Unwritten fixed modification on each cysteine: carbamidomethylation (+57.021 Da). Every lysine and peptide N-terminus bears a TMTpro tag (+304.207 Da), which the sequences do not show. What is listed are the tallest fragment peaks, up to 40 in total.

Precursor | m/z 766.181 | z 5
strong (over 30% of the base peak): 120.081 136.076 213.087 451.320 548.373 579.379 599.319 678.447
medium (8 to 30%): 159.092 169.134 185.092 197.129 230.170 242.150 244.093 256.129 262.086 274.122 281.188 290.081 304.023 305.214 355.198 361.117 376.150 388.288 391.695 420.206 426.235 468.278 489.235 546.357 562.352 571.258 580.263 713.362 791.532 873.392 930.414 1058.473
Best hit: YMNCGQTCIAPDYILCEASLQDQIVQK [probable]
PTMs: only the fixed ones; Chemical formula: C152[13C]14H266N38[15N]4O52S4; Calculated monoisotopic mass: 3825.8695 Da; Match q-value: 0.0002; Source protein: Aldehyde dehydrogenase family 3 member A2 (Aldh3a2, A0A8I6AF13); Residues the ladder does not order: T7-Q23
Assigned peaks:
Imm-Y	136.08
int. PD-CO	185.09
int. PD	213.09
int. LQ	242.15
int. QD	244.09
int. TC	262.09
int. CI	274.12
int. CE	290.08
tag ion	305.21
int. CEA	361.12
int. PDY	376.15
y1	451.32
b1	468.28
int. PDYI	489.24
y2-NH3	562.35
y2	579.38
b2	599.32
y3	678.45
b3	713.36
y4	791.53
b4	873.39
b5	930.41
b6	1058.47

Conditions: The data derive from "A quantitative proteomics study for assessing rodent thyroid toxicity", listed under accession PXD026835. Taxonomy: Rattus norvegicus. The sample: strain: Wistar (RjHan:WI), male; material: liver; fraction: 2. Proteolytic enzyme: trypsin. Fragmentation by HCD; spectra measured on Q Exactive HF.